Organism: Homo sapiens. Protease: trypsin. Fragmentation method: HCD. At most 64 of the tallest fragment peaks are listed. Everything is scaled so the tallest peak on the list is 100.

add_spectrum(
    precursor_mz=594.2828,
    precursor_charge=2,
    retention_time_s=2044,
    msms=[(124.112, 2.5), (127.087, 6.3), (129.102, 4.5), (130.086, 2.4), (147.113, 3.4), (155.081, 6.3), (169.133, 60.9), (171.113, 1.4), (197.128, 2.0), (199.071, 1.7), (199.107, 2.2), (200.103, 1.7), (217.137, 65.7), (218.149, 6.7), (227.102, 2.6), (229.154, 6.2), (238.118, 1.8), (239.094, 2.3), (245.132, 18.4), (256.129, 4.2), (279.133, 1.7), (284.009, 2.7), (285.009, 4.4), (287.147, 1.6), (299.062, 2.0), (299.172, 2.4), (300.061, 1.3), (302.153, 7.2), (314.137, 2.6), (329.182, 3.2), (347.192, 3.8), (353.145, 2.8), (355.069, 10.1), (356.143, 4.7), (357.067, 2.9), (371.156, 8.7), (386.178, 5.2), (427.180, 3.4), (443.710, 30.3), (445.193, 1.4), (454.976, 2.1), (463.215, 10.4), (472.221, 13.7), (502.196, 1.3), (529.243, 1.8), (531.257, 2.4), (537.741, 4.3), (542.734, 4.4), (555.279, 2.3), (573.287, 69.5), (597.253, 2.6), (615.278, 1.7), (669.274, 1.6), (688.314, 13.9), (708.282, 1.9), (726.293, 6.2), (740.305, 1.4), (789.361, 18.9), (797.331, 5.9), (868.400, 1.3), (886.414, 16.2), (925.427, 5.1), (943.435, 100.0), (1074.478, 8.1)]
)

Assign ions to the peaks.
147.113,y1+
218.149,y2+
347.192,y3+
573.287,y5+
287.147,y5++
688.314,y6+
789.361,y7+
886.414,y8+
443.710,y8++
943.435,y9+
472.221,y9++
1074.478,y10+
537.741,y10++
245.132,b2+
302.153,b3+
615.278,b6+
129.102,y1-H2O+
130.086,y1-NH3+
329.182,y3-H2O+
555.279,y5-H2O+
386.178,y7-H2O++
868.400,y8-H2O+
925.427,y9-H2O+
463.215,y9-H2O++
217.137,a2+
127.087,GP-CO internal
155.081,GP internal
171.113,PT-CO internal
199.107,PT internal
227.102,PE internal
238.118,GPT-H2O internal
256.129,GPT internal
314.137,PTD internal
356.143,PEE internal
371.156,GPTD internal
427.180,PEEA internal
669.274,PTDPEE internal

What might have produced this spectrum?
LMGPTDPEEAK (prob. 99%)

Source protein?
Thioredoxin domain-containing protein 3 (NME8, Q8N427), residues 535 to 545.

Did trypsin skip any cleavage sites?
Zero missed sites.

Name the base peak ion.
The m/z 943.435 peak is y9+, meaning the last 9 residues (GPTDPEEAK), charge 1+.